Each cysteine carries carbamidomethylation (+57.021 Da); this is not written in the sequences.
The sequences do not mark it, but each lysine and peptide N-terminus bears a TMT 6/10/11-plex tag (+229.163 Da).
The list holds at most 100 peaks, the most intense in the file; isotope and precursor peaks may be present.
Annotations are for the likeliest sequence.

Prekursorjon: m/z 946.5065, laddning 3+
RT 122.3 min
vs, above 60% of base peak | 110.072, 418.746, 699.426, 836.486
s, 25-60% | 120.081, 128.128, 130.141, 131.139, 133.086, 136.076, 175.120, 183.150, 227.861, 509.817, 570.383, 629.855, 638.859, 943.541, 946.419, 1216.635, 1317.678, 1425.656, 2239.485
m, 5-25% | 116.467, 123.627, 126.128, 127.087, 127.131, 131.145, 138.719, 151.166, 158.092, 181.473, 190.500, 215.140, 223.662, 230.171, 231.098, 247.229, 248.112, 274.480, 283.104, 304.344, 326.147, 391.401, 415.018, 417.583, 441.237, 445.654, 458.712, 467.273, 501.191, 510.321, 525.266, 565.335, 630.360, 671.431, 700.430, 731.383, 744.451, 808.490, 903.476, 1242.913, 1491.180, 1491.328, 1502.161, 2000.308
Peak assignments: 699.426 [b4] | 418.746 [b5(2+)] | 836.486 [b5] | 110.072 [imm(H)] | 1317.678 [y11] | 629.855 [b9-H2O(2+)] | 638.859 [b9(2+)] | 1216.635 [y10] | 570.383 [b3] | 131.139 [tag reporter] | 175.120 [y1] | 128.128 [tag reporter] | 130.141 [tag reporter] | 943.541 [y7] | 808.490 [a5] | 565.335 [b8-H2O(2+)] | 671.431 [a4] | 127.131 [tag reporter] | 467.273 [b6(2+)] | 230.171 [whole tag] | 231.098 [int TE] | 131.145 [tag reporter] | 215.140 [int IT] | 126.128 [tag reporter] | 441.237 [int PITE] | 731.383 [y5] | 700.430 [b4+i] | 630.360 [b9-H2O(2+)+i] | 158.092 [y1-NH3]
ID: LQVEHPITEMITGTDLVEWQIR
Probability: 90%
Molecular formula: C124[13C]4H206N31[15N]O38S
Theoretical neutral mass: 2836.4996 Da
Cleavages seen: 10 of 21
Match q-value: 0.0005
From protein: GM14617p (Mccc1, Q9V9T5)
Stretches of unproven order: L1-V3, I7-E9, M10-I11, G13-D15, L16-V17, E18-I21

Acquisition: The sample analysed here came from Drosophila melanogaster. Recorded for this sample: extract: iPOND streptavidin pull-down of EdU-labelled nascent chromatin; multiplexed conditions: EdU pulse and thymidine chase replicates. Protease used: trypsin. Fragmented by HCD.